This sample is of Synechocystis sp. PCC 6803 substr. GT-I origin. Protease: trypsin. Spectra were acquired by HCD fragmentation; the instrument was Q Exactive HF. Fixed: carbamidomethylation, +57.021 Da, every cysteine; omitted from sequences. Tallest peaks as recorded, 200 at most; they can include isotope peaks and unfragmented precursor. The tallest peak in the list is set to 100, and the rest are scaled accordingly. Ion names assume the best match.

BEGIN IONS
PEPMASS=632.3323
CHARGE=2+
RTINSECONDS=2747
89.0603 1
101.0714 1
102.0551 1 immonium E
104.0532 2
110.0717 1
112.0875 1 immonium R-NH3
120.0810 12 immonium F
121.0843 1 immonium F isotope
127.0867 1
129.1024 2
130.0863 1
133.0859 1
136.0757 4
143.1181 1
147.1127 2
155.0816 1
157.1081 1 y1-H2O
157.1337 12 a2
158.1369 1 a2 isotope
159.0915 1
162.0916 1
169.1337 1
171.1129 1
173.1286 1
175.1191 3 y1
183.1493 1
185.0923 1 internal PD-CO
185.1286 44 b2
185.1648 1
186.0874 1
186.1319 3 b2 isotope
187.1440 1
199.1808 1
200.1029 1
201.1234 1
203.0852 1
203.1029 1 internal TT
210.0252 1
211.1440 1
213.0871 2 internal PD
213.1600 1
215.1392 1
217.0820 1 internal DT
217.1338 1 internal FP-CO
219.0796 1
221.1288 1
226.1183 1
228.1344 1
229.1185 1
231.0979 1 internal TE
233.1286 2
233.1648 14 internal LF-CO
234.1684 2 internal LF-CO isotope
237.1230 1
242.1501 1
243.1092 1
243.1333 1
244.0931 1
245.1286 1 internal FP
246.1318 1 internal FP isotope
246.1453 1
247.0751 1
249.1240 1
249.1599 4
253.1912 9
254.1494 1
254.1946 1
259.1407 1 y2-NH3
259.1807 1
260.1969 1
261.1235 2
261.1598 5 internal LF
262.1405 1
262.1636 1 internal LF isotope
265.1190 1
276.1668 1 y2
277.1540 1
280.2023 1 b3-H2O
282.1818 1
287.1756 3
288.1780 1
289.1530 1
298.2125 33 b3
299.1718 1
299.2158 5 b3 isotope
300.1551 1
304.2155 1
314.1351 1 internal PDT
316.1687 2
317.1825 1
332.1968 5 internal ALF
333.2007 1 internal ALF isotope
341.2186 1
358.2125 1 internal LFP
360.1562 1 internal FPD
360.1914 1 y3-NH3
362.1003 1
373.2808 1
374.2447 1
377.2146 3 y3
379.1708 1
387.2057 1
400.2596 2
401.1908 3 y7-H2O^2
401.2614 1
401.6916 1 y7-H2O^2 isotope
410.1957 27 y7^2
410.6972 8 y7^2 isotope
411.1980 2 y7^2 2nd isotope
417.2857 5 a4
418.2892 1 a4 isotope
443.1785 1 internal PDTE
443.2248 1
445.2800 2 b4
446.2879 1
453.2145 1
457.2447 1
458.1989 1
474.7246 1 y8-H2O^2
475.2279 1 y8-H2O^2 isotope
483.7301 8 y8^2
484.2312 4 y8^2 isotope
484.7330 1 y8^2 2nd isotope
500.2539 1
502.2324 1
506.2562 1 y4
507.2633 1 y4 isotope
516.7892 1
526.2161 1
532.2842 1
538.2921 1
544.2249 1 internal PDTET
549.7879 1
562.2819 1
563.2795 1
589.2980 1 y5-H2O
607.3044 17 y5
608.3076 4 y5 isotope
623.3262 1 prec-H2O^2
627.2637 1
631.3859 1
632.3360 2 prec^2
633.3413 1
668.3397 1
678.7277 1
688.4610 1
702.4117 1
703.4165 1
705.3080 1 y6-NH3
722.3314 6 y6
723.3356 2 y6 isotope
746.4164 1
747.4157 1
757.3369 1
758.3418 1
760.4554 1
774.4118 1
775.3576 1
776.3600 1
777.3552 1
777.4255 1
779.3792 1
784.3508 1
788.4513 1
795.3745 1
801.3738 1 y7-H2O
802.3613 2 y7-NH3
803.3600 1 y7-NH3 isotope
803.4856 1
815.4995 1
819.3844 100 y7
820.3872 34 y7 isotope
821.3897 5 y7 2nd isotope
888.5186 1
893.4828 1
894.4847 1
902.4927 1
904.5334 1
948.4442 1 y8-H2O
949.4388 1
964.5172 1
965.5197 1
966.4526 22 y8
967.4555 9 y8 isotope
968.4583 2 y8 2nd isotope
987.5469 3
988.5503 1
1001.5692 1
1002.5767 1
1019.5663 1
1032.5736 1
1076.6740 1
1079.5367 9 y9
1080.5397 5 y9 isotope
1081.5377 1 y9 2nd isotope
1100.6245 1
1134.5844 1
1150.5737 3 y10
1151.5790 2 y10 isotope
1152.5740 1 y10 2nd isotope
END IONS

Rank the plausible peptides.
LALFPDTETTR (almost certain)

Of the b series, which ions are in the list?
b2, b3 and b4.

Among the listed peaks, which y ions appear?
y1, y2, y3, y4, y5, y6, y7, y8, y9 and y10.